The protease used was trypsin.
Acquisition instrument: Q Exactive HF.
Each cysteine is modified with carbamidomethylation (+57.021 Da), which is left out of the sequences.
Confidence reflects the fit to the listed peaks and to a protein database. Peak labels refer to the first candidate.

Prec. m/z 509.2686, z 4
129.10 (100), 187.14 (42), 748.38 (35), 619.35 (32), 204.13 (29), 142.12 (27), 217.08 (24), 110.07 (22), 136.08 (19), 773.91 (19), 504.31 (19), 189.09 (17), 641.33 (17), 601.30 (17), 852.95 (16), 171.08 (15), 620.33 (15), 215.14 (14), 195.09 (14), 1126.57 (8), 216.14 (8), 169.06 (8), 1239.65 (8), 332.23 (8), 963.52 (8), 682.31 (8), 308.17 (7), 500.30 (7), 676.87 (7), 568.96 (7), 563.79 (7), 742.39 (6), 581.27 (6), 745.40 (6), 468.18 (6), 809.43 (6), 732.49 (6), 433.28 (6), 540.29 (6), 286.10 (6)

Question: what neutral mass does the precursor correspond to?
2033.045 Da = 4 × (m/z − 1.00728).

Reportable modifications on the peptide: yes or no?
Modifications to report: none.

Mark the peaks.
204.13 (y2); 332.23 (y3); 433.28 (y4); 504.31 (y5); 619.35 (y6); 748.38 (y7); 963.52 (y9); 1126.57 (y10); 563.79 (y10++); 1239.65 (y11); 620.33 (y11++); 676.87 (y12++); 745.40 (y13++); 773.91 (y14++); 809.43 (y15++); 852.95 (y16++); 568.96 (y16+++); 215.14 (b2); 682.31 (b7); 129.10 (y1-H2O); 187.14 (a2); 189.09 (int TD-CO); 195.09 (int GH); 216.14 (int SK); 217.08 (int TD); 308.17 (int GHI); 110.07 (imm. H); 136.08 (imm. Y)

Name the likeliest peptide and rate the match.
ITDSAGHILYSKEDATKGK
Confidence: almost certain, 99%

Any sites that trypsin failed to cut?
2 found, after K12 and K17.

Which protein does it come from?
Transmembrane emp24 domain-containing protein 10 (TMED10, P49755), residues 76 to 94.

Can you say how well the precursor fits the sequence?
The error is +1.2 ppm, given a calculated m/z of 509.2680.

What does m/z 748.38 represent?
The peak at m/z 748.38 is assigned to y7, which represents the last 7 residues (EDATKGK), charge 1+.